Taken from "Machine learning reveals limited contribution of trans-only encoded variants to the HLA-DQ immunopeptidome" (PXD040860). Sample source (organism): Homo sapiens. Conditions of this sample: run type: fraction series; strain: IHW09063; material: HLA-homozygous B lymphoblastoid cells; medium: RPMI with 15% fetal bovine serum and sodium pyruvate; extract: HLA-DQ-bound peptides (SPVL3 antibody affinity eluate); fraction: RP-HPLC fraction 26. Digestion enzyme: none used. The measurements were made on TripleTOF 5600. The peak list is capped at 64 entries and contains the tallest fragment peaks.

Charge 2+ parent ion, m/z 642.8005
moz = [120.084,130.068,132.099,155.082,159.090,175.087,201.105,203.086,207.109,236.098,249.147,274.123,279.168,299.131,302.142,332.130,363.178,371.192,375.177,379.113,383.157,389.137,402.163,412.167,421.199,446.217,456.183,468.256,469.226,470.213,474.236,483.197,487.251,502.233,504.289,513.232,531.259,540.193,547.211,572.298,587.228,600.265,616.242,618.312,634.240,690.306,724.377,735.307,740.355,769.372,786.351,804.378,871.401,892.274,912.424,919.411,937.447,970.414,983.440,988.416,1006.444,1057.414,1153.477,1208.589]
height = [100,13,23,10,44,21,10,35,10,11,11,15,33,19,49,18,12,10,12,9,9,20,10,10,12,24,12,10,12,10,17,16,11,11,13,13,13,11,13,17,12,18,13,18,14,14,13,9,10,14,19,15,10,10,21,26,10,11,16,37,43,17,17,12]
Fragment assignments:
- y2 +FL, 279.168
- y8, 912.424
- y9 +A, 983.440
- b2 +MA, 203.086
- b5 +VAT, 474.236
- b6 +G, 531.259
- b8 +SW, 804.378
- b9 +D, 919.411
- b10 +S, 1006.444
- b11 +F, 1153.477
- b8-H2O, 786.351
- b10-H2O, 988.416
- a2, 175.087
- Imm-W, 159.090
Proposed peptide: MAVATGSWDSFL (very strong)
Mods: none
Chemical formula: C58H85N13O18S
Precursor error: +0.6 ppm
Bond coverage: 9 of 11
Residues the ladder does not order: M1-A2, S7-W8